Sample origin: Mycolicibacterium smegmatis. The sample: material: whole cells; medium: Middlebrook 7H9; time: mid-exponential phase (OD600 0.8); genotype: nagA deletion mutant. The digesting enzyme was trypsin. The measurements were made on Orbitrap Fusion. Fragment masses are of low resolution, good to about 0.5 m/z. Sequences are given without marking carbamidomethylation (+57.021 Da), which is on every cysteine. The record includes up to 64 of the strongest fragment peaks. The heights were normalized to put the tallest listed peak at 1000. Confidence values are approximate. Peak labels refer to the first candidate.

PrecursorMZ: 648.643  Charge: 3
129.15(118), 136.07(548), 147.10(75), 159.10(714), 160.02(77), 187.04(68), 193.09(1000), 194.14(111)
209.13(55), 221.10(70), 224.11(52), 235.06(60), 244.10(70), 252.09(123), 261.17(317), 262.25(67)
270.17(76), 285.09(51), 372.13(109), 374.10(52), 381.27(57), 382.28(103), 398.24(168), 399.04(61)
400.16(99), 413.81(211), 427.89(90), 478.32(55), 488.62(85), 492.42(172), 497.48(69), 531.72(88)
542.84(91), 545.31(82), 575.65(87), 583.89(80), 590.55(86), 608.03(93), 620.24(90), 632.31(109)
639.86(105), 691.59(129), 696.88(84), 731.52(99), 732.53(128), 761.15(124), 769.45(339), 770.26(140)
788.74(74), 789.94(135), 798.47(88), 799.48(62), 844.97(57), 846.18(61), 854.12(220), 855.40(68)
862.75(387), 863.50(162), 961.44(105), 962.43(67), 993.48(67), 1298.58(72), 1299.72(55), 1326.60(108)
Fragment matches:
147.10 y1 +K
261.17 y2 +N
398.24 y3 +H
545.31 y4 +F
632.31 y5 +S
731.52 y6 +V
961.44 y8 +TE
769.45 y13++
862.75 y14++ +W
575.65 y14+++
221.10 b2 +GY
620.24 b5 +WGR
427.89 b7++ +PH
492.42 b8++ +E
542.84 b9++ +T
129.15 y1-H2O
244.10 y2-NH3
381.27 y3-NH3
193.09 a2
136.07 immonium Y
159.10 immonium W
962.43 y8 M+1
Candidates:
1) GYWGRPHETEVSFHNK: 99%
Formula: C88H122N26O25 | Calculated monoisotopic mass: 1942.9074 Da | Intensity explained: 56% | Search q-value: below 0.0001 | Order taken from the database: G1-Y2, G4-R5, P6-H7